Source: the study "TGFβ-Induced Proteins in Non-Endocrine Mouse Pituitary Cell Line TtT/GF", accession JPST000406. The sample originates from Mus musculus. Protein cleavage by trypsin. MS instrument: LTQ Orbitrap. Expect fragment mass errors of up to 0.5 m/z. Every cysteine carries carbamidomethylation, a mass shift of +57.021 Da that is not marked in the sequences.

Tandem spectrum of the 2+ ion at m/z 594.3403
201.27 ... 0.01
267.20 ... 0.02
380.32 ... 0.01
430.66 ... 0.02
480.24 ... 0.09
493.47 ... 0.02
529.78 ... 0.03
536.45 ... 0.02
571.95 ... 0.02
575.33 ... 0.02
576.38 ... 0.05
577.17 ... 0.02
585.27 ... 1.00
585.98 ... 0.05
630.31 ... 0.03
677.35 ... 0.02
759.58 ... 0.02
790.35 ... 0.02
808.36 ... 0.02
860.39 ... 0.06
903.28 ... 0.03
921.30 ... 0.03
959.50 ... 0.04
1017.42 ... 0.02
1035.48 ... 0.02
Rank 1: EVVTEHLINK[Label:13C(6)], 0.99
PTMs: a heavy SILAC label on K10 | Elemental formula: C46[13C]6H88N14O17 | Calculated mass: 1186.6653 Da | Intensity explained: 86% | Bond coverage: 8 of 9 | Observed mass: 1186.666 Da
Peaks accounted for: precursor-H2O++ at 585.27; y8++ at 480.24; y7 at 860.39; y8 at 959.50; y9++ at 529.78; y5 at 630.31; b8 at 921.30; b8-H2O at 903.28; y2 at 267.20; y6 at 759.58; b9 at 1035.48; b7 at 808.36; b9-H2O at 1017.42; b7-H2O at 790.35; b6-H2O at 677.35